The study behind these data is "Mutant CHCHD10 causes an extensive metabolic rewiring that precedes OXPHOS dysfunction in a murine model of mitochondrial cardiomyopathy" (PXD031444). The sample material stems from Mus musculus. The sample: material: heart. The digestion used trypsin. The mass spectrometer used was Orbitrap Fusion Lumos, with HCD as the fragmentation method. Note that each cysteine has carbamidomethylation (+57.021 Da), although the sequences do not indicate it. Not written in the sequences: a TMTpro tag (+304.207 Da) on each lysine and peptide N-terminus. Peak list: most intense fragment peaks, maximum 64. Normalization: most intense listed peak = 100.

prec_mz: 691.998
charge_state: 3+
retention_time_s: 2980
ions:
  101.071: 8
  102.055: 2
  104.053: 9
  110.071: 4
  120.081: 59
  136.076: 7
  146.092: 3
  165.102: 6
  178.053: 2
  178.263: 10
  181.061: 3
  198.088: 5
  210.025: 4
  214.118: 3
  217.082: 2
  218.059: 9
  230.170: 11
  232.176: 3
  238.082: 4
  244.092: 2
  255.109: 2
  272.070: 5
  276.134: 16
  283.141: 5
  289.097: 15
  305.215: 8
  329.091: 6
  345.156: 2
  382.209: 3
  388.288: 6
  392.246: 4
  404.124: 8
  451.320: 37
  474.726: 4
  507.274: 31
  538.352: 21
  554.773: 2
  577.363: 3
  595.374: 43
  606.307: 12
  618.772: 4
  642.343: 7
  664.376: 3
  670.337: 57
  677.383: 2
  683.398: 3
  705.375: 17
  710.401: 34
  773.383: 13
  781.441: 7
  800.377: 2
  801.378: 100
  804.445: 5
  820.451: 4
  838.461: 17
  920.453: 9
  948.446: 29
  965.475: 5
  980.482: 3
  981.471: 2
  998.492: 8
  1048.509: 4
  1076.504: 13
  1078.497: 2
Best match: SDYMFQCGADGSK
Confidence in the match: firm
Elemental formula: C76[13C]14H138N18[15N]4O29S2
Theoretical neutral mass: 2072.9793 Da
Neutral mass: 2072.972 Da
Residues the ladder does not order: none
Marked peaks: Imm-Q at 101.071; Imm-M at 104.053; Imm-F at 120.081; Imm-Y at 136.076; int. CG at 218.059; int. GAD at 244.092; int. FQ at 276.134; int. QC at 289.097; cleaved tag at 305.215; b1 at 392.246; int. CGAD at 404.124; y1 at 451.320; b2 at 507.274; y2 at 538.352; y8-H2O^2 at 554.773; y3-H2O at 577.363; y3 at 595.374; a3 at 642.343; b3 at 670.337; y4 at 710.401; a4 at 773.383; y5 at 781.441; b4 at 801.378; y6-H2O at 820.451; y6 at 838.461; a5 at 920.453; b5 at 948.446; y7-H2O at 980.482; y7-NH3 at 981.471; y7 at 998.492; a6 at 1048.509; b6 at 1076.504